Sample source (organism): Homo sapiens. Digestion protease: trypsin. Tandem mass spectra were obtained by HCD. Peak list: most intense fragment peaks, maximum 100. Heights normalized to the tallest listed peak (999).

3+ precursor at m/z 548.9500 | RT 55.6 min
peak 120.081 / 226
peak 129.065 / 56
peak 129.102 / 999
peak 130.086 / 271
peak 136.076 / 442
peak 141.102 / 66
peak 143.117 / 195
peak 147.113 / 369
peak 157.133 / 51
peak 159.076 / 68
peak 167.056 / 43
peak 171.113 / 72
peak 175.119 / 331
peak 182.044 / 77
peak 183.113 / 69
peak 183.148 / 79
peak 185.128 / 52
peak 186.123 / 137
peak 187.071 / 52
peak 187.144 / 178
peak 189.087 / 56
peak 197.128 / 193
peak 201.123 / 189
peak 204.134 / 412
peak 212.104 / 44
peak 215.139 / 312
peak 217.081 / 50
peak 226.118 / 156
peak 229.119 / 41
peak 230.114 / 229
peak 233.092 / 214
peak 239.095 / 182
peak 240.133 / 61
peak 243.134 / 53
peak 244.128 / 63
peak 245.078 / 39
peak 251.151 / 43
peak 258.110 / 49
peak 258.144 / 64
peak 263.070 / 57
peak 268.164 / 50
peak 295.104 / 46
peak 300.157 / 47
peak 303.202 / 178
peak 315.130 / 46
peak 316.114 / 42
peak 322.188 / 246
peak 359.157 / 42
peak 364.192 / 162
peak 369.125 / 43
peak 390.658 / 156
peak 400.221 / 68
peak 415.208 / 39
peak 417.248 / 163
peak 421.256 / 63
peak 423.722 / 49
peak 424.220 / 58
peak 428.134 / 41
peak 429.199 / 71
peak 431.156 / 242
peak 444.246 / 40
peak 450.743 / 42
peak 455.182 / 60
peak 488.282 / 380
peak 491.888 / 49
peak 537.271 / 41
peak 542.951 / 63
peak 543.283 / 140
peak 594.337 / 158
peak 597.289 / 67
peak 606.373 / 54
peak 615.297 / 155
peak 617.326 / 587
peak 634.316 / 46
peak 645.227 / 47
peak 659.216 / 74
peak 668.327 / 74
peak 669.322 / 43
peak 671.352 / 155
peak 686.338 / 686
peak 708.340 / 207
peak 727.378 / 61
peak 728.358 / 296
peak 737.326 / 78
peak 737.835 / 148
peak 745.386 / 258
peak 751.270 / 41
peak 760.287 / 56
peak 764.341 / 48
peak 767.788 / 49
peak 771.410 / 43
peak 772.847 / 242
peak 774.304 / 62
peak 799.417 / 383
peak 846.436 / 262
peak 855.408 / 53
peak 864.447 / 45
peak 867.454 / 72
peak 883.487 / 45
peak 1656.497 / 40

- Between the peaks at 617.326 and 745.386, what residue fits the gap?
  A difference of 128.060 is observed; it matches glutamine (Q), residue mass 128.059.

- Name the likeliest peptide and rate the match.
  KELEDALTQEANVGK
Match probability: 90%

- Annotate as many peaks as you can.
  y1-H2O (129.102), y1-NH3 (130.086), y1 (147.113), y2-H2O (186.123), y2 (204.134), b2-H2O (240.133), b2 (258.144), y6-H2O^2 (300.157), y3 (303.202), internal-EAN (315.130), internal-EDA (316.114), internal-TQE (359.157), y7-H2O^2 (364.192), b7^2 (400.221), y8-NH3^2 (415.208), y4 (417.248), y8^2 (423.722), internal-LEDA (429.199), b8^2 (450.743), y5 (488.282), prec-H2O^3 (542.951), prec-NH3^3 (543.283), b5-H2O (597.289), b5 (615.297), y6 (617.326), b6-H2O (668.327), b6-NH3 (669.322), b6 (686.338), y7-H2O (727.378), y7-NH3 (728.358), y7 (745.386), b7 (799.417), y8 (846.436)

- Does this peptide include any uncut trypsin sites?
  After K1; 1 in total.

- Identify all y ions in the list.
  y1, y2, y3, y4, y5, y6, y7 and y8.